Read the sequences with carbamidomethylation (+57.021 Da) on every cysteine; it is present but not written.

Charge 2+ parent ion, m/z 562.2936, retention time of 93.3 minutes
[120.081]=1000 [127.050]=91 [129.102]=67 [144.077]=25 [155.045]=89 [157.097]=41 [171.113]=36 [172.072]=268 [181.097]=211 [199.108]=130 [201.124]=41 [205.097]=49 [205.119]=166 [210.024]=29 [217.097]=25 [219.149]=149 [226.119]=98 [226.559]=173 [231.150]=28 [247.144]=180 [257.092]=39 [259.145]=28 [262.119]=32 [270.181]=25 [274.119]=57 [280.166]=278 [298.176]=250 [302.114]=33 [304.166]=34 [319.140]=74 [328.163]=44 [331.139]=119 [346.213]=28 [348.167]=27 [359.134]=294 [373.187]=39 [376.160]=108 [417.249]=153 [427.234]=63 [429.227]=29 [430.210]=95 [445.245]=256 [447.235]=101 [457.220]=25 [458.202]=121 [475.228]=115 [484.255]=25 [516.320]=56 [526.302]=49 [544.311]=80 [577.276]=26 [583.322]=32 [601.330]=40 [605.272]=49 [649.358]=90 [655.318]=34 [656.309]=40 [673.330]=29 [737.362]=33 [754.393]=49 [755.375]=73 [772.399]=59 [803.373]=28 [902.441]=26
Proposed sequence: GNFGVPTVFVS
Chance of being right: 98%
Also possible: none found
Modifications: none; Theoretical neutral mass: 1122.5710 Da; Precursor error: +1.5 ppm; Explained intensity: 76%; Peptide ends: one end was not made by the enzyme
Assigned peaks: y2 at 205.12; y6 at 649.36; b2 at 172.07; b3 at 319.14; b4 at 376.16; b5 at 475.23; b7 at 673.33; b8 at 772.40; b2-NH3 at 155.05; b3-NH3 at 302.11; b4-NH3 at 359.13; b5-H2O at 457.22; b5-NH3 at 458.20; b7-H2O at 655.32; b7-NH3 at 656.31; b8-H2O at 754.39; b8-NH3 at 755.38; b9-NH3 at 902.44; a2 at 144.08; a4 at 348.17; a5 at 447.24; internal GV-CO at 129.10; internal GV at 157.10; internal PT-CO at 171.11; internal PT-H2O at 181.10; internal PT at 199.11; internal TV at 201.12; internal FG at 205.10; internal VF-CO at 219.15; internal VF at 247.14; internal NF at 262.12; internal VPT-H2O at 280.17; internal VPT at 298.18; internal FGV at 304.17; internal VFV at 346.21; internal PTVF at 445.25; internal PTVFV at 544.31; F immonium at 120.08

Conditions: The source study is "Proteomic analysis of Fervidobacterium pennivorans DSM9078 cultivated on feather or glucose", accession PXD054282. Organism(s): Fervidobacterium pennivorans DSM 9078. Recorded for this sample: strain: DSM 9078; genome: CP003260. Digestion: trypsin. Run on Orbitrap Exploris 480.